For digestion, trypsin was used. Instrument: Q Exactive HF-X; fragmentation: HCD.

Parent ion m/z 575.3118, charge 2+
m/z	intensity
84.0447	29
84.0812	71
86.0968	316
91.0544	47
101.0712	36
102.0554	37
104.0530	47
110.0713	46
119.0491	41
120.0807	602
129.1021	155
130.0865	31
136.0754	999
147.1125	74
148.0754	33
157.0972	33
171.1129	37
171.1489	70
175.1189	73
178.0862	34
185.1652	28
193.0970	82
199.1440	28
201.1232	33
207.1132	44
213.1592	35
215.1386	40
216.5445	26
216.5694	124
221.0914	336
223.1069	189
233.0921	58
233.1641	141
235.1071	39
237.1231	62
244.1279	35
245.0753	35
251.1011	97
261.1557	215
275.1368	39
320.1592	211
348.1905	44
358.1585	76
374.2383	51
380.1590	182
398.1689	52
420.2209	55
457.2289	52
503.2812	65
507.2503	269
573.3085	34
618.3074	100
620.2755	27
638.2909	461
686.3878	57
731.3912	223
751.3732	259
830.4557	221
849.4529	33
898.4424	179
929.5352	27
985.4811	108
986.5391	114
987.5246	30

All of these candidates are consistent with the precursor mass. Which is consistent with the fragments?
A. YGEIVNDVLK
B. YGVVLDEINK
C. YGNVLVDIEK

B

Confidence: high
Assigned peaks: 84.0447 [immonium E-H2O], 84.0812 [immonium K-NH3], 86.0968 [immonium L/I], 102.0554 [immonium E], 129.1021 [y1-H2O], 130.0865 [y1-NH3], 136.0754 [immonium Y], 147.1125 [y1], 157.0972 [int. GV], 171.1489 [int. VV-CO], 185.1652 [int. VL-CO], 193.0970 [a2], 199.1440 [int. VV], 213.1592 [int. VL], 221.0914 [b2], 244.1279 [y2-NH3], 245.0753 [int. DE], 261.1557 [y2], 320.1592 [b3], 358.1585 [int. LDE], 374.2383 [y3], 457.2289 [int. VLDE], 503.2812 [y4], 618.3074 [y5], 731.3912 [y6], 830.4557 [y7], 929.5352 [y8]